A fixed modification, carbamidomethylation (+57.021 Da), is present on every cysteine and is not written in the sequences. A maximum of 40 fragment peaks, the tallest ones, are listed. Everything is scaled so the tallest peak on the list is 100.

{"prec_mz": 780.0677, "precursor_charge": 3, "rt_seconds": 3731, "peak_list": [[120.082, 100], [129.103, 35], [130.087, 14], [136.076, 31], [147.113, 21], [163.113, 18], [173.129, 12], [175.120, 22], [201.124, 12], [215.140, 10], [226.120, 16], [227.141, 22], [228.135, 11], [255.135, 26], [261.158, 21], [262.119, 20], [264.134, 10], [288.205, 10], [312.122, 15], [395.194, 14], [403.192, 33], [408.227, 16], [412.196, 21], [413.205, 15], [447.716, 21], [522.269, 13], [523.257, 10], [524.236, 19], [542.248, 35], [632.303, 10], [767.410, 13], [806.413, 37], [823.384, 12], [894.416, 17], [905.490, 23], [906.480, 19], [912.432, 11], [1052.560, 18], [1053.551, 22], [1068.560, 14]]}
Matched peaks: 147.113 y1 +K, 261.158 y2 +N, 408.227 y3 +F, 522.269 y4 +N, 806.413 y7 +GNL, 905.490 y8 +V, 1052.560 y9 +F, 255.135 b2 +(+26)-VE, 413.205 b4 +GT, 542.248 b5 +E, 912.432 b9, 129.103 y1-H2O, 130.087 y1-NH3, 395.194 b4-H2O, 524.236 b5-H2O, 823.384 b8-H2O, 894.416 b9-H2O, 227.141 a2, 228.135 NL internal, 262.119 FN internal, 632.303 PTTAFN internal, 120.082 Imm-F
Likeliest peptide: (+26)-VEGTEPTTAFNLFVGNLNFNK
Probability: 80%
Observed mass: 2337.181 Da

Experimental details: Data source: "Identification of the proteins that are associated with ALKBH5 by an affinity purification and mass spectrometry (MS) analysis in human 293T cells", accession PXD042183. Sample from Homo sapiens. Proteolysis: trypsin. Mass spectrometer Q Exactive, fragmentation HCD.